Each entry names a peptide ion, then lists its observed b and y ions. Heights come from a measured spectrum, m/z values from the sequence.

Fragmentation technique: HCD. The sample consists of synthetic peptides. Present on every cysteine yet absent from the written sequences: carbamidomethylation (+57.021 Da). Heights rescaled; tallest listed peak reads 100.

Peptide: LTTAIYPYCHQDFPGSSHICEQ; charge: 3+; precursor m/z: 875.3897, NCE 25
1961.791; 2 <y16> / 1864.738; 1 <y15> / 1701.674; 1 <y14> / 1610.731; 2 <b13> / 1541.644; 2 <y13> / 1463.662; 1 <b12>
1404.585; 2 <y12> / 1276.526; 5 <y11> / 1256.039; 7 <y21++> / 1239.546; 1 <b21++> / 1205.515; 28 <y20++> / 1161.499; 10 <y10>
1154.991; 17 <y19++> / 1119.473; 32 <y18++> / 1062.931; 94 <y17++> / 1038.468; 1 <b18++> / 1014.431; 34 <y9> / 981.399; 100 <y16++>
932.872; 3 <y15++> / 917.378; 5 <y8> / 860.357; 2 <y7> / 851.341; 4 <y14++> / 805.869; 1 <b13++> / 773.325; 3 <y6>
771.326; 3 <y13++> / 732.335; 1 <b12++> / 686.293; 5 <y5> / 663.371; 3 <b6> / 549.234; 4 <y4> / 507.719; 4 <y9++>
500.308; 10 <b5> / 436.150; 10 <y3> / 387.224; 23 <b4> / 316.187; 3 <b3> / 276.119; 1 <y2> / 215.139; 17 <b2>
147.076; 4 <y1>

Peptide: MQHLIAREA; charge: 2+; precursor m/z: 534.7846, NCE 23
937.521; 2 <y8> / 850.472; 1 <b7> / 809.463; 42 <y7> / 694.370; 2 <b6> / 672.404; 29 <y6> / 623.333; 8 <b5>
559.320; 33 <y5> / 510.249; 15 <b4> / 490.261; 10 <b8++> / 469.264; 7 <y8++> / 446.236; 18 <y4> / 425.739; 6 <b7++>
405.235; 100 <y7++> / 397.165; 26 <b3> / 375.199; 5 <y3> / 260.106; 19 <b2> / 219.098; 1 <y2>

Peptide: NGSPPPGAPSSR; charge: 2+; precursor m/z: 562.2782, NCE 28
865.453; 25 <y9> / 768.400; 11 <y8> / 678.321; 1 <b8> / 671.347; 8 <y7> / 574.294; 1 <y6> / 476.746; 3 <y10++>
453.209; 1 <b5> / 446.236; 2 <y4> / 433.230; 100 <y9++> / 384.704; 11 <y8++> / 356.156; 1 <b4> / 336.177; 4 <y7++>
259.104; 6 <b3> / 175.119; 1 <y1> / 172.072; 5 <b2>

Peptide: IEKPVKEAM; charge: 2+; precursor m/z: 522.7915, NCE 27
931.492; 10 <y8> / 895.525; 7 <b8> / 824.488; 6 <b7> / 674.354; 100 <y6> / 577.301; 6 <y5> / 567.350; 4 <b5>
478.233; 12 <y4> / 466.250; 11 <y8++> / 448.266; 20 <b8++> / 412.747; 4 <b7++> / 401.728; 52 <y7++> / 371.229; 3 <b3>
243.134; 23 <b2> / 221.095; 6 <y2> / 150.058; 12 <y1>

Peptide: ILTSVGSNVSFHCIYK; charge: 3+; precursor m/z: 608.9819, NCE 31
1311.615; 54 <y11> / 1167.562; 23 <y9> / 1053.519; 31 <y8> / 954.450; 100 <y7> / 867.418; 33 <y6> / 856.427; 19 <y15++>
799.885; 97 <y14++> / 749.361; 36 <y13++> / 720.350; 36 <y5> / 705.845; 58 <y12++> / 656.311; 85 <y11++> / 627.800; 24 <y10++>
584.284; 14 <y9++> / 583.291; 26 <y4> / 527.263; 12 <y8++> / 477.729; 7 <y7++> / 328.223; 15 <b3> / 310.176; 36 <y2>
227.175; 85 <b2> / 147.113; 39 <y1>